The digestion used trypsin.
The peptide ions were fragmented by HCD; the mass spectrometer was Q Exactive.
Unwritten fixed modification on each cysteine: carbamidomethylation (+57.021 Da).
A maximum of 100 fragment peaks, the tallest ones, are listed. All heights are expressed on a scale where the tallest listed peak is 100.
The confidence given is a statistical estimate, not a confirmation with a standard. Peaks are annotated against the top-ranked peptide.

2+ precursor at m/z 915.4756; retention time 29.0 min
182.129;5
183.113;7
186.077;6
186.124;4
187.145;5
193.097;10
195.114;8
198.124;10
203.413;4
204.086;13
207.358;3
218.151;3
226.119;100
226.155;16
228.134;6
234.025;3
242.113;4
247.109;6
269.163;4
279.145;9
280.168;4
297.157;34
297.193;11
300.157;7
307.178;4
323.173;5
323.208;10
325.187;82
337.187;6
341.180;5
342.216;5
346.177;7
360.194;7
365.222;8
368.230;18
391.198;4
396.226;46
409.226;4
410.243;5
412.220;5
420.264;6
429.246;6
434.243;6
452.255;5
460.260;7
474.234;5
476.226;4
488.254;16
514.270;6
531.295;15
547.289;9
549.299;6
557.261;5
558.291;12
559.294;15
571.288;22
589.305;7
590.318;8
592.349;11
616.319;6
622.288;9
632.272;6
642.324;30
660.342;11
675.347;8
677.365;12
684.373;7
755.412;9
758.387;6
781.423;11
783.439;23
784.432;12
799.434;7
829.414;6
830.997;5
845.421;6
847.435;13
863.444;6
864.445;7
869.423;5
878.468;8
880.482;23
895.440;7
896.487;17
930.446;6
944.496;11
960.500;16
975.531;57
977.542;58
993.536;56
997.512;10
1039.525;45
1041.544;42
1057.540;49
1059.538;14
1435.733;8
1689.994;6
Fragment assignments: 218.15 y2 +AK; 863.44 y7; 960.50 y8 +P; 1057.54 y9 +P; 297.16 b3 +APQ; 396.23 b4 +V; 559.29 b5 +Y; 660.34 b6 +T; 845.42 y7-H2O; 1039.53 y9-H2O; 758.39 y13-H2O²⁺; 279.15 b3-H2O; 642.32 b6-H2O; 755.41 b7-H2O; 269.16 a3; 368.23 a4; 531.30 a5; 323.21 internal PPK; 325.19 internal PQV; 391.20 internal QVY; 420.26 internal PPPK; 452.26 internal PPKE; 488.25 internal PQVY; 589.31 internal PQVYT; 677.37 internal PPPKEQ
Leading candidate: APQVYTIPPPKEQM(diox)AK
Probability correct: 0.70
Measured neutral mass: 1828.937 Da